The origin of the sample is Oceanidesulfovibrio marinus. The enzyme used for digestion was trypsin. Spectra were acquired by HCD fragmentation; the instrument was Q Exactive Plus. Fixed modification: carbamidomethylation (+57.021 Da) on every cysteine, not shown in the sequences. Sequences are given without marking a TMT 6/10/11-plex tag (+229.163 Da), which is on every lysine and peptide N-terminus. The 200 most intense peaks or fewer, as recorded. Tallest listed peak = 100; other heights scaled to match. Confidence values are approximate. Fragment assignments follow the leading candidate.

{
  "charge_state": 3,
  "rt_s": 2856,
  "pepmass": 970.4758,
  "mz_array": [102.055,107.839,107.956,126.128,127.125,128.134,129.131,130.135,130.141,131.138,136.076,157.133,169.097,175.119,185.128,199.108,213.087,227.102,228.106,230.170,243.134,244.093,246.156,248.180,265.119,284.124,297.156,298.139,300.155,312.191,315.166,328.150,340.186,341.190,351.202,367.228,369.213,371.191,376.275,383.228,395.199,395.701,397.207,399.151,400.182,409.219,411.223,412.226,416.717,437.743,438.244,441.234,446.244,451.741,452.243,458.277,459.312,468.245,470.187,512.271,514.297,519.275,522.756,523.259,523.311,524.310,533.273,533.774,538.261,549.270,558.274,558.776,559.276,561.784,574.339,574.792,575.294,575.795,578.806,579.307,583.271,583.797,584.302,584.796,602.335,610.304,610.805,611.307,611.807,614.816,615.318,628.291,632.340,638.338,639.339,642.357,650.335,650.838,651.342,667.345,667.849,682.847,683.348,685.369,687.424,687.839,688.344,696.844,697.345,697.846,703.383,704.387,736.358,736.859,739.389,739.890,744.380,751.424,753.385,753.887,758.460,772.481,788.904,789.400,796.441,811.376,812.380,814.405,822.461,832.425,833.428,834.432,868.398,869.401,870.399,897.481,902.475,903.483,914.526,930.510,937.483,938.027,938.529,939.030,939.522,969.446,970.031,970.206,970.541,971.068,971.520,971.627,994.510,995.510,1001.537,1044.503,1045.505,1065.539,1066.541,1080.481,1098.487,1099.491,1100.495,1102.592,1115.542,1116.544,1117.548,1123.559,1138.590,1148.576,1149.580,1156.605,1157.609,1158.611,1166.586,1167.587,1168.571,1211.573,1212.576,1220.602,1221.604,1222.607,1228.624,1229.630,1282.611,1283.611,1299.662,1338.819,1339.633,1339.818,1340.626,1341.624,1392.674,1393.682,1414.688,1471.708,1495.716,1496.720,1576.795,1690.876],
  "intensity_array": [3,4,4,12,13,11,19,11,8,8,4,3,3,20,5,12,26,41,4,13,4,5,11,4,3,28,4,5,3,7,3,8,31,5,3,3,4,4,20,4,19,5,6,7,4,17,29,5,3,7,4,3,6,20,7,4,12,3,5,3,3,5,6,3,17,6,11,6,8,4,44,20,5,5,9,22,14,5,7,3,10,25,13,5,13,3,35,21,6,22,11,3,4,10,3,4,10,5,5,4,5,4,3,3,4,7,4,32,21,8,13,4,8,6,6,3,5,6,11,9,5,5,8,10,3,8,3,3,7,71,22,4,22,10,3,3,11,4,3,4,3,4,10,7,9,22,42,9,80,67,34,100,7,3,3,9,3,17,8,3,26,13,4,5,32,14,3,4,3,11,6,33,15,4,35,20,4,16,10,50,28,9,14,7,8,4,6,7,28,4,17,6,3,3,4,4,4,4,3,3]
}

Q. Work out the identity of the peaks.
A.
832.425 → b6
1115.542 → b9
284.124 → int PDA
1339.633 → y12
1098.487 → y9
833.428 → b6 isotope
868.398 → y7
175.119 → y1
129.131 → reporter
409.219 → y3
1340.626 → y12 isotope
1211.573 → y10
1228.624 → b10
1116.544 → b9 isotope
230.170 → tag ion
127.125 → reporter
703.383 → b5
1099.491 → y9 isotope
126.128 → reporter
246.156 → y2
130.135 → reporter
128.134 → reporter
1212.576 → y10 isotope
869.401 → y7 isotope
583.271 → int PDAIAD
1044.503 → b8
131.138 → reporter
538.261 → y4
130.141 → reporter
1282.611 → y11
811.376 → y6
1229.630 → b10 isotope
1341.624 → y12 2nd isotope
1299.662 → b11
397.207 → int PDAI
298.139 → int AEP
244.093 → int ADG
136.076 → Imm-Y
371.191 → int DAIA
1414.688 → b12
458.277 → b2
834.432 → b6 2nd isotope
1283.611 → y11 isotope
1495.716 → y14
704.387 → b5 isotope
1100.495 → y9 2nd isotope
1471.708 → b13
632.340 → b4
1496.720 → y14 isotope
468.245 → int PDAIA
1045.505 → b8 isotope
1117.548 → b9 2nd isotope
102.055 → Imm-E
300.155 → int DAI
870.399 → y7 2nd isotope
1080.481 → y9-H2O
812.380 → y6 isotope
685.369 → b5-H2O

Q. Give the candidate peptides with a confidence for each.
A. VESSAEPDAIADGVGALETGCLEYAR 0.99

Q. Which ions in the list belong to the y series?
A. y1, y2, y3, y4, y6, y7, y9, y10, y11, y12 and y14.